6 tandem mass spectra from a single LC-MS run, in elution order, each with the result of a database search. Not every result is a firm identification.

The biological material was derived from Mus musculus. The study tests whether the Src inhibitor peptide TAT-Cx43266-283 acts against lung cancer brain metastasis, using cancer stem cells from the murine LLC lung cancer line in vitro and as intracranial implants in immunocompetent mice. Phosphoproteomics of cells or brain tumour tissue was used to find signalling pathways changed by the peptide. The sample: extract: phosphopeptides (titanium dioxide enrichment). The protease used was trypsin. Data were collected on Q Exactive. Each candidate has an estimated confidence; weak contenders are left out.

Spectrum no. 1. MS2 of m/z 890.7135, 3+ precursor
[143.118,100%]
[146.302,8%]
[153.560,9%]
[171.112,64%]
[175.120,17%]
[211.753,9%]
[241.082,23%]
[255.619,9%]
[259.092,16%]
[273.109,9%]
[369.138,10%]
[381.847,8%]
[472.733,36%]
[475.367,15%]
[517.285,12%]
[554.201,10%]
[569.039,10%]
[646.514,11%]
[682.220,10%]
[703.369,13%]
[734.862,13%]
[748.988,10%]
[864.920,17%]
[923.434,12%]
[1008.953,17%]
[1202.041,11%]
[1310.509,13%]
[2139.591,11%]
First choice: AVEEQGDDQDSEKS(ph)KPAGSDGERR
Reliability: unlikely
Runners-up: AVEEQGDDQDS(ph)EKSKPAGSDGERR (unlikely)
Annotation (top candidate): 175.12 = y1 +R | 517.29 = y4 +GER | 472.73 = y9^2 | 171.11 = b2 +AV | 864.92 = y16-H3PO4^2 | 143.12 = a2 | 241.08 = int(EE-H2O) | 259.09 = int(EE)

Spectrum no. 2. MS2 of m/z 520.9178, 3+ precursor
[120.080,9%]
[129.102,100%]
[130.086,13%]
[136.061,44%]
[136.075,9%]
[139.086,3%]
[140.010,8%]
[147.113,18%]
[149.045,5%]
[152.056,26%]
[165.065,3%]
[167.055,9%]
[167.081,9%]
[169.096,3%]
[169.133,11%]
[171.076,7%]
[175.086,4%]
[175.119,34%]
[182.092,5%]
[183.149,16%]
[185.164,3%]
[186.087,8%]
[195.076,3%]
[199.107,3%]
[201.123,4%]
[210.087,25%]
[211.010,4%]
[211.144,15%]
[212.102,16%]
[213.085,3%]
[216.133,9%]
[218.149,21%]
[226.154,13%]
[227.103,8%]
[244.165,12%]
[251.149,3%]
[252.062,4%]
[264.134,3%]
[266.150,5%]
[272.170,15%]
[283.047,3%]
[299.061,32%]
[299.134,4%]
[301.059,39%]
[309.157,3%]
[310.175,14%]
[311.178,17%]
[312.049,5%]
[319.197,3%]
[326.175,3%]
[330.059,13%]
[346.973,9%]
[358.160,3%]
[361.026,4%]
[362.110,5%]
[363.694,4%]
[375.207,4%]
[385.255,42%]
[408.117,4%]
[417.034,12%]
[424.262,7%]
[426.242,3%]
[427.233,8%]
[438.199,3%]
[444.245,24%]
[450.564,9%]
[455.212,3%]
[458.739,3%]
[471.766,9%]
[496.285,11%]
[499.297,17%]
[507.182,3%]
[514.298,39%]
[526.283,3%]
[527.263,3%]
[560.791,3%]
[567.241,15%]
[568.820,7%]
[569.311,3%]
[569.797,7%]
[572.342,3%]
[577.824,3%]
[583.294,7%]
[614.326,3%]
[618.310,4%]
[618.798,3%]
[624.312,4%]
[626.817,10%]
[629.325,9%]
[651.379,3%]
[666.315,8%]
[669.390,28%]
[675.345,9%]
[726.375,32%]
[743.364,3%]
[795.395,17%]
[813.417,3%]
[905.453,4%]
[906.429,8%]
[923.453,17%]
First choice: LPNSKQS(ph)PDEPLR
Reliability: confident
Annotation: 175.12 = y1 +R | 385.26 = y3 +PL | 514.30 = y4 +E | 629.33 = y5 +D | 726.38 = y6 +P | 363.69 = y6^2 | 211.14 = b2 +LP | 496.29 = y4-H2O | 795.40 = y7-H3PO4 | 923.45 = y8-H3PO4 | 526.28 = y9-H3PO4^2 | 569.80 = y10-H3PO4^2 | 626.82 = y11-H3PO4^2 | 675.35 = y12-H3PO4^2 | 326.18 = b6-NH3^2 | 183.15 = a2 | 299.13 = int(PNS) | 427.23 = int(PNSK) | 455.21 = int(DEPL)

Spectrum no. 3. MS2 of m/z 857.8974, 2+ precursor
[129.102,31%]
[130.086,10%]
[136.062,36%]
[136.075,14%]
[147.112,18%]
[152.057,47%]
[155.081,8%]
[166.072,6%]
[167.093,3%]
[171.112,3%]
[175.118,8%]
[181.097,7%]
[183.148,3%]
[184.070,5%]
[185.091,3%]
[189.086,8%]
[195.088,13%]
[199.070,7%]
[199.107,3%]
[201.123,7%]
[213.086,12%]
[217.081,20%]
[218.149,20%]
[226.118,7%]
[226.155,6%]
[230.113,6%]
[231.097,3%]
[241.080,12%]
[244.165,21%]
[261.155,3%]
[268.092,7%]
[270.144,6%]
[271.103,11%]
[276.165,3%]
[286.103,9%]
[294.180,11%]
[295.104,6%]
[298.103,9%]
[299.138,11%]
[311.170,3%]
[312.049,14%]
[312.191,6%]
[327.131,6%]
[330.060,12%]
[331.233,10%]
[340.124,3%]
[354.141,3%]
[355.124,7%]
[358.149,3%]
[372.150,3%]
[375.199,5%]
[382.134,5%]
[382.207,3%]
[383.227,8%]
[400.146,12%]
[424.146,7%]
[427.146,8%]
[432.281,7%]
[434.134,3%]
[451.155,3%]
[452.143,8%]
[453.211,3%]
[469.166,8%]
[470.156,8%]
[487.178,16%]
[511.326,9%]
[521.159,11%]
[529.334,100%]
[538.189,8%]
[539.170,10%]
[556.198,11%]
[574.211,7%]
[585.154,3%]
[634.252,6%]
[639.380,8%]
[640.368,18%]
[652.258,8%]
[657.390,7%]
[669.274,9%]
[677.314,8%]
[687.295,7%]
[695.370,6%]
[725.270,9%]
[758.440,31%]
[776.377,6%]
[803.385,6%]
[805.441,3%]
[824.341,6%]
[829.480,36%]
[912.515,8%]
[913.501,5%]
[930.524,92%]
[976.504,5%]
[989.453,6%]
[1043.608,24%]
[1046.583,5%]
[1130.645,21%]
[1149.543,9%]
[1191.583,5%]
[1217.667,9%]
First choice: SES(ph)NSSITATQPTLAK
Reliability: probable
Annotation: 147.11 = y1 +K | 218.15 = y2 +A | 331.23 = y3 +L | 432.28 = y4 +T | 529.33 = y5 +P | 657.39 = y6 +Q | 758.44 = y7 +T | 829.48 = y8 +A | 930.52 = y9 +T | 1043.61 = y10 +I | 1130.65 = y11 +S | 1217.67 = y12 +S | 217.08 = b2 +SE | 585.15 = b5 +S(ph)NS | 129.10 = y1-H2O | 130.09 = y1-NH3 | 201.12 = y2-NH3 | 511.33 = y5-H2O | 639.38 = y6-H2O | 640.37 = y6-NH3 | 912.52 = y9-H2O | 913.50 = y9-NH3 | 199.07 = b2-H2O | 286.10 = b3-H3PO4 | 400.15 = b4-H3PO4 | 487.18 = b5-H3PO4 | 574.21 = b6-H3PO4 | 687.30 = b7-H3PO4 | 189.09 = a2 | 171.11 = int(PT-CO) | 181.10 = int(PT-H2O) | 199.11 = int(PT) | 226.12 = int(QP) | 230.11 = int(TQ) | 294.18 = int(PTL-H2O) | 312.19 = int(PTL) | 383.23 = int(PTLA)

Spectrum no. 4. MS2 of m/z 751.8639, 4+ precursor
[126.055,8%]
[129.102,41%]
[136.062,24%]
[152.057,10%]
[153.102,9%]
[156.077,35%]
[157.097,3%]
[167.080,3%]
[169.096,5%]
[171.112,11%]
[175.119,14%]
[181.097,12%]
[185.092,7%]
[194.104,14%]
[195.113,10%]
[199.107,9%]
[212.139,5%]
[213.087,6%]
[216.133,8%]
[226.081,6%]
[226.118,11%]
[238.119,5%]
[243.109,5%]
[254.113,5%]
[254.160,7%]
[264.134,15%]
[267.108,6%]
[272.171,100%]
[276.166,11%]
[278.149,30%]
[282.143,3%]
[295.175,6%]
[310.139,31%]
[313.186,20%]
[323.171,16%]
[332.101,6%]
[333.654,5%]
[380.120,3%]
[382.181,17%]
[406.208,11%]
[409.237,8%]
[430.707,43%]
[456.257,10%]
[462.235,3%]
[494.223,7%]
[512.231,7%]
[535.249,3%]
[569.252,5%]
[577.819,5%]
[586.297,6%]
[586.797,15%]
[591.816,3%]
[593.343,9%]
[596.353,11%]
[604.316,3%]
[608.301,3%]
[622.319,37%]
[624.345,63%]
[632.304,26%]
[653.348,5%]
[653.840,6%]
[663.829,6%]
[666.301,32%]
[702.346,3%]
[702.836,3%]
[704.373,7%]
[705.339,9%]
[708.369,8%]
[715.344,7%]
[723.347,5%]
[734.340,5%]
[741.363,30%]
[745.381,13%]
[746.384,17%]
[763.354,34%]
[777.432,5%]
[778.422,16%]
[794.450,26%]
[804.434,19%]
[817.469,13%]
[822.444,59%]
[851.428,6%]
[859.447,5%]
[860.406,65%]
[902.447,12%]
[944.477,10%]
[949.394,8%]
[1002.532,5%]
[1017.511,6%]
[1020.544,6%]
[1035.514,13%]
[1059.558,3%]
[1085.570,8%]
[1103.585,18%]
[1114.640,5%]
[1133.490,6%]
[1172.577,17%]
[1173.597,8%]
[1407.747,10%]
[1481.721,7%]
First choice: RPTTPAPTPTT(ph)PPQPPDPSKPPPGPMQH
Reliability: probable
Annotation: 156.08 = y1 +H | 512.23 = y4 +PMQ | 569.25 = y5 +G | 666.30 = y6 +P | 333.65 = y6^2 | 763.35 = y7 +P | 382.18 = y7^2 | 860.41 = y8 +P | 430.71 = y8^2 | 1172.58 = y11 +PSK | 586.80 = y11^2 | 1481.72 = y14 +PPD | 741.36 = y14^2 | 902.45 = y17^2 +PPQ | 254.16 = b2 +RP | 456.26 = b4 +TT | 624.35 = b6 +PA | 822.44 = b8 +PT | 1020.54 = b10 +PT | 267.11 = y2-NH3 | 704.37 = b7-NH3 | 804.43 = b8-H2O | 1002.53 = b10-H2O | 1103.59 = b11-H3PO4 | 596.35 = a6 | 794.45 = a8 | 295.18 = int(PSK-H2O) | 310.14 = int(PPD) | 313.19 = int(PSK) | 323.17 = int(PPQ) | 380.12 = int(PTT(ph)) | 494.22 = int(PPDPS) | 535.25 = int(PQPPD) | 622.32 = int(PPDPSK) | 632.30 = int(PPQPPD)

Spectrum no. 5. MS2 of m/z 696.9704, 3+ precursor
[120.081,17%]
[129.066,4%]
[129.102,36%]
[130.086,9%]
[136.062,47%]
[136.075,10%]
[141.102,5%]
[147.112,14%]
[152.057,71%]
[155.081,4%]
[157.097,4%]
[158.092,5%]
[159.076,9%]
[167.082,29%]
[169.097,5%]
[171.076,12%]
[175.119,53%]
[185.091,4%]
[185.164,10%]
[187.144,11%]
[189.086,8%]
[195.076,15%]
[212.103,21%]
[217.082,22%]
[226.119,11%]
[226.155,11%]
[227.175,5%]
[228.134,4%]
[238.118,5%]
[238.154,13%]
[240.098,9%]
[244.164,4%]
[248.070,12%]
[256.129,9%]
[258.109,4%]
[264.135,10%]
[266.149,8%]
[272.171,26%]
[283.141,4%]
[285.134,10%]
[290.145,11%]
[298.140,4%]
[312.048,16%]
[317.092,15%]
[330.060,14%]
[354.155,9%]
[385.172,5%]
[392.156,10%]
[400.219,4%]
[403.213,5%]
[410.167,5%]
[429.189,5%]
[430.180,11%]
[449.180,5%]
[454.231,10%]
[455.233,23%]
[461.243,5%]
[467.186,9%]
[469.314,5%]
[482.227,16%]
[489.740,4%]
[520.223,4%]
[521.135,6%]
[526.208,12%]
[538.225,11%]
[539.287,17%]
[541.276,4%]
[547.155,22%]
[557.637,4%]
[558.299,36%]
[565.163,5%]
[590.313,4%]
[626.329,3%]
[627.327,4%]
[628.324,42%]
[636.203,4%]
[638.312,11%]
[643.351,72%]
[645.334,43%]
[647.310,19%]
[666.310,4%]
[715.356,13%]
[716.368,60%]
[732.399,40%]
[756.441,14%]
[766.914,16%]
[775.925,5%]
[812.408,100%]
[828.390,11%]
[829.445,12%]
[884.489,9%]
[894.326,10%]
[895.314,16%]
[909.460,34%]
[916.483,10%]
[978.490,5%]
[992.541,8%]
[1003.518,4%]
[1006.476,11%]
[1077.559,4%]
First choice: SC(cam)SIDTS(ph)PGTSSLASPASQR
Reliability: possible
Runners-up: SC(cam)S(ph)IDTSPGTSSLASPASQR (unlikely); SC(cam)SIDT(ph)SPGTSSLASPASQR (unlikely)
Annotation (top candidate): 175.12 = y1 +R | 461.24 = y4 +ASQ | 558.30 = y5 +P | 645.33 = y6 +S | 716.37 = y7 +A | 829.45 = y8 +L | 916.48 = y9 +S | 1003.52 = y10 +S | 248.07 = b2 +SC(cam) | 158.09 = y1-NH3 | 541.28 = y5-NH3 | 627.33 = y6-H2O | 317.09 = b3-H2O | 430.18 = b4-H2O

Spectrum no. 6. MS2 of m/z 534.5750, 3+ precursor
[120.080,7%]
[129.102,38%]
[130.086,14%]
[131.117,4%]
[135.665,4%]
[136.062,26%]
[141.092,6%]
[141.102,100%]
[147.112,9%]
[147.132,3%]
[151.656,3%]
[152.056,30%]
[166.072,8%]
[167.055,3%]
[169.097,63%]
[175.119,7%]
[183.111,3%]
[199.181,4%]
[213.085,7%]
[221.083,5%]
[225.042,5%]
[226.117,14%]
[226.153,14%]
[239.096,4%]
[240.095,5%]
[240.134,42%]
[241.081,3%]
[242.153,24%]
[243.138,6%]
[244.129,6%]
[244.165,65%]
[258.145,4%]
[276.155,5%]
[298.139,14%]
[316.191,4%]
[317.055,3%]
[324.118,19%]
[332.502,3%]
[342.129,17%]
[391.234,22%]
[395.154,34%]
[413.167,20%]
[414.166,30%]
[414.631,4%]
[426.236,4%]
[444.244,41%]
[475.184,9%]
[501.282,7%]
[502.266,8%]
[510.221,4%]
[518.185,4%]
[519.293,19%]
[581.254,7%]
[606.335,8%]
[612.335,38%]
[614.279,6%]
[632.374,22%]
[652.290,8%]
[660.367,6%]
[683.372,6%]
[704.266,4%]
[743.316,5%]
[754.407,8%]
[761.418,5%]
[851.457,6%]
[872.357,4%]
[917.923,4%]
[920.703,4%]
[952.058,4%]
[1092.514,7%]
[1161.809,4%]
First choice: S(ph)VDKSDEELQFPK
Reliability: confident
Annotation: 147.11 = y1 +K | 244.17 = y2 +P | 391.23 = y3 +F | 519.29 = y4 +Q | 632.37 = y5 +L | 761.42 = y6 +E | 1092.51 = y9 +SDE | 129.10 = y1-H2O | 130.09 = y1-NH3 | 226.15 = y2-H2O | 501.28 = y4-H2O | 502.27 = y4-NH3 | 169.10 = b2-H3PO4 | 614.28 = b6-H3PO4 | 743.32 = b7-H3PO4 | 872.36 = b8-H3PO4 | 120.08 = imm(F)